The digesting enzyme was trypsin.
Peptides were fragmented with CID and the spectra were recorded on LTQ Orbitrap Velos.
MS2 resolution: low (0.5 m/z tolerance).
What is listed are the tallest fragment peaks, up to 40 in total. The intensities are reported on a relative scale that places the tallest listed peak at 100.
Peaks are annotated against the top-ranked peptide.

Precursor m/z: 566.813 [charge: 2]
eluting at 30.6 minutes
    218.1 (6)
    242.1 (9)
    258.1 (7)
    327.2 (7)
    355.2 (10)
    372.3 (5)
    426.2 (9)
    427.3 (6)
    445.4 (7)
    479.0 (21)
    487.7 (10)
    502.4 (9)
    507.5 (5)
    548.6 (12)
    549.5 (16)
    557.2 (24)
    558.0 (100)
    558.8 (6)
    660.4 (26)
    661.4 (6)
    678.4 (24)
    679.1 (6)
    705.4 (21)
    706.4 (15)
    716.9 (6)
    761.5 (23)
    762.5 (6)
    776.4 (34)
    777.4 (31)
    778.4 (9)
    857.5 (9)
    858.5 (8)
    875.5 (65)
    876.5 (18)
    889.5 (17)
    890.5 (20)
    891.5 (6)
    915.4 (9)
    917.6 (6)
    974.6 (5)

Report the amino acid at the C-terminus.
K, lysine.

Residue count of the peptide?
A total of 11 residues.

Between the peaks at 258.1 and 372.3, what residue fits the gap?
A residue mass of 114.0, that of asparagine (N), matches the observed gap of 114.2.

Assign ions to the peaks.
218.1 = y2 +AK, 660.4 = y6, 761.5 = y7 +T, 875.5 = y8 +N, 974.6 = y9 +V, 487.7 = y9²⁺, 258.1 = b3 +TGV, 372.3 = b4 +N, 915.4 = b9, 426.2 = y4-H2O, 857.5 = y8-H2O, 479.0 = y9-H2O²⁺, 507.5 = y10-H2O²⁺, 355.2 = b4-NH3, 558.0 = p-H2O²⁺, 661.4 = y6 M+1, 762.5 = y7 M+1, 876.5 = y8 M+1

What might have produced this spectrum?
TGVNTSELIAK, probability 0.99

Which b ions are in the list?
b3, b4 and b9.

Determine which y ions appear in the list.
y2, y6, y7, y8 and y9.

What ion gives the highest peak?
Ion: p-H2O²⁺. m/z: 558.0. Corresponds to the whole peptide after loss of water.

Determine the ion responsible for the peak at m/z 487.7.
The m/z 487.7 peak is y9²⁺, meaning the last 9 residues (VNTSELIAK), charge 2+.